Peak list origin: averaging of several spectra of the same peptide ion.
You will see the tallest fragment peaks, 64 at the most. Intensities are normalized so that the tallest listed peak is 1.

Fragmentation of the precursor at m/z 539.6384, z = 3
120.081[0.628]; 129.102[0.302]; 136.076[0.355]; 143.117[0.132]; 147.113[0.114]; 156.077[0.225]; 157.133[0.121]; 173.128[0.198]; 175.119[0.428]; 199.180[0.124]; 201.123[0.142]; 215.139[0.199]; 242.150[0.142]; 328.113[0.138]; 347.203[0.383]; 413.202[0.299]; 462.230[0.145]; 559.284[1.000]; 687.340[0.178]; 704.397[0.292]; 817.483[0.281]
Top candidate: KLADYLLLQPDTAR [99%]
Elemental formula: C73H121N19O22; Matched intensity: 55%; Bond coverage: 7 of 13
Assignments: 175.119 y1, 347.203 y3, 462.230 y4, 559.284 y5, 687.340 y6, 704.397 b6, 817.483 b7, 242.150 internal-LQ, 136.076 imm. Y

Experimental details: The origin of the sample is Escherichia coli. Fragmentation was done with HCD.